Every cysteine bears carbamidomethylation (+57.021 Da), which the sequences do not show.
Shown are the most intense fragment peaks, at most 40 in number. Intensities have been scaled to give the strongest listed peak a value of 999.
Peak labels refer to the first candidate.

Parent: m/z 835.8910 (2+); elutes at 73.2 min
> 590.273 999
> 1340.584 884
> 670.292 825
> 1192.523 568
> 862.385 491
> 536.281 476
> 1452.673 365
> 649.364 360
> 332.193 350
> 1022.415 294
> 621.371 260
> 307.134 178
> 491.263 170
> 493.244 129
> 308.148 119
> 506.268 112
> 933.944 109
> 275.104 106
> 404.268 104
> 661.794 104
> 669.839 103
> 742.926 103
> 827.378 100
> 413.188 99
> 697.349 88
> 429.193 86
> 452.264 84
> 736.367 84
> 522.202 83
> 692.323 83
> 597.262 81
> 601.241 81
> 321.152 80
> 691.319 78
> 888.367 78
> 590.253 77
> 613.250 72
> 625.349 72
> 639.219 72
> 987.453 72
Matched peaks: 590.273 -> y4, 691.319 -> y5 +T, 862.385 -> y7 +GN, 1022.415 -> y8 +C, 1192.523 -> y10 +GL, 670.292 -> y11++ +F, 1452.673 -> y12 +I, 332.193 -> b3 +AFI, 536.281 -> b5 +FG, 649.364 -> b6 +L, 661.794 -> y11-NH3++, 621.371 -> a6, 827.378 -> p-NH3++
Proposed sequence: AFIFGLCGNTPWCK - almost certain, 99%
Elemental formula: C77H111N19O19S2 | Precursor error: -4.2 ppm | Explained intensity: 61% | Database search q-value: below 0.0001 | Observed mass: 1669.767 Da | Order taken from the database: A1-F2, G8-N9, P11-K14

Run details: Proteins were digested with trypsin.